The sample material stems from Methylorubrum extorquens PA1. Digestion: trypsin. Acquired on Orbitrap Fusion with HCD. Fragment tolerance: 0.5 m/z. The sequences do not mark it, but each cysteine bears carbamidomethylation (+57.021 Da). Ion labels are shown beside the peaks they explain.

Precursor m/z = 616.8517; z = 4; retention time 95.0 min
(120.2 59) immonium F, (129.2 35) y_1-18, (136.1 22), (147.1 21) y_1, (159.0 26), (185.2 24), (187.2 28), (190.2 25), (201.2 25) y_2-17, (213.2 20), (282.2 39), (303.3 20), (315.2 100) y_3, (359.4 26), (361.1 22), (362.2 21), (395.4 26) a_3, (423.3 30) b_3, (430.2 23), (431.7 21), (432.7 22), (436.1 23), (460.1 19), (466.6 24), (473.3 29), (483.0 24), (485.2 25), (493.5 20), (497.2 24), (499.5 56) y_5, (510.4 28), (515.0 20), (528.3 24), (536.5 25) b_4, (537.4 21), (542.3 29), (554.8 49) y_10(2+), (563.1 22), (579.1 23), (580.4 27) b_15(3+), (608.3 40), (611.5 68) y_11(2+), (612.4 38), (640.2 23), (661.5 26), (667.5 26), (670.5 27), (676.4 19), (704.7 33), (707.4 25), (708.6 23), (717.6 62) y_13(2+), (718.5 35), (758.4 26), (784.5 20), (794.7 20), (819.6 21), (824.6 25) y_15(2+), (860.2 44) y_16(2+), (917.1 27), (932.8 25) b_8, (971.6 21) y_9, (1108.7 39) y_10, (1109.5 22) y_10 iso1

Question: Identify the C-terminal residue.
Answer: Lysine, K.

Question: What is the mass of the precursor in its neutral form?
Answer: Using (m/z − 1.00728) × 4, the mass is 2463.378 Da.

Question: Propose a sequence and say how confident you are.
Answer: FFKIPLADVIVLHDELDLAPAK [99%]

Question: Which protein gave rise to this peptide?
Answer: Peptidyl-tRNA hydrolase (pth, A9W5L3), residues 78 to 99.

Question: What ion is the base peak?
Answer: The signal at m/z 315.2 is annotated y_3: the last 3 residues (PAK), charge 1+.

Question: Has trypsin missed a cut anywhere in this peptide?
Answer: 1, on the C-terminal side of K3.

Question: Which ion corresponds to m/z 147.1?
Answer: The peak at m/z 147.1 comes from y_1, that is, the last residue (K), charge 1+.